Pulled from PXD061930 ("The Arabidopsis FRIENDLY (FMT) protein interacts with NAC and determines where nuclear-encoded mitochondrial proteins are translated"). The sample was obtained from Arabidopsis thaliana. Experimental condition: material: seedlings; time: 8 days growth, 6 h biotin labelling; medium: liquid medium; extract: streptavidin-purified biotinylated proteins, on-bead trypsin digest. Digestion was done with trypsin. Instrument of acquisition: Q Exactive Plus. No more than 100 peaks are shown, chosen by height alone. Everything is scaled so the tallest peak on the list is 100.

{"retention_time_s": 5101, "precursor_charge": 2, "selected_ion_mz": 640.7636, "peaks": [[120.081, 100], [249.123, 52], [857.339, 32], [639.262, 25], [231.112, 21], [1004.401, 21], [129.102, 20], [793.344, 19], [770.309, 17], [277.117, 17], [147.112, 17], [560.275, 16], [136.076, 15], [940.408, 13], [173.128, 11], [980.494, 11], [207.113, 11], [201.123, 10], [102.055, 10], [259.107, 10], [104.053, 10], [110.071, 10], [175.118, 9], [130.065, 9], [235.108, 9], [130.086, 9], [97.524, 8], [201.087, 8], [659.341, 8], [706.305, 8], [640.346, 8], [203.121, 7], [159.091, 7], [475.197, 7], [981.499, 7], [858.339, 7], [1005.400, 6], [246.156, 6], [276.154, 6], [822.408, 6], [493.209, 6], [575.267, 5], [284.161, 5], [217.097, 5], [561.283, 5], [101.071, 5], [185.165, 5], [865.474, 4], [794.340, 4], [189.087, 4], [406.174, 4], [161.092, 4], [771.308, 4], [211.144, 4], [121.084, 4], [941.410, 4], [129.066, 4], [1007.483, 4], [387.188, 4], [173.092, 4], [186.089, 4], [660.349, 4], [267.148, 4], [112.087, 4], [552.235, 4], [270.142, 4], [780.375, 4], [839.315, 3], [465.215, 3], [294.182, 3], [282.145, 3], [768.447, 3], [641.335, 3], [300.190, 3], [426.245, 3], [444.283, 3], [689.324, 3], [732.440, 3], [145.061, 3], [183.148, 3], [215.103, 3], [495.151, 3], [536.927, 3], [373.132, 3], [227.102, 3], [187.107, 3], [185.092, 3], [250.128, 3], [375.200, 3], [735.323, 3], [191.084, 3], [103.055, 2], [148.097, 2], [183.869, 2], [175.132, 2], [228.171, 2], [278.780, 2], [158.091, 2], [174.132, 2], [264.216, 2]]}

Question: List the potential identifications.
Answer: EFFSMSM[Oxidation]EEK
Chance of being right: 0.95
Other candidates: EFFSM[Oxidation]SMEEK - 0.05

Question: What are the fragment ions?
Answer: 102.055 [a1], 104.053 [Imm-M], 120.081 [Imm-F], 121.084 [Imm-F isotope], 129.102 [y1-H2O], 130.086 [y1-NH3], 147.112 [y1], 207.113 [internal FS-CO], 217.097 [internal FS-H2O], 235.108 [internal FS], 249.123 [a2], 250.128 [a2 isotope], 259.107 [b2-H2O], 276.154 [y2], 277.117 [b2], 387.188 [y3-H2O], 406.174 [b3-H2O], 493.209 [b4-H2O], 552.235 [y4], 575.267 [y5-CH4SO], 706.305 [y6-CH4SO], 770.309 [y6], 771.308 [y6 isotope], 839.315 [y7-H2O], 857.339 [y7], 858.339 [y7 isotope], 940.408 [y8-CH4SO], 941.410 [y8-CH4SO isotope], 1004.401 [y8], 1005.400 [y8 isotope]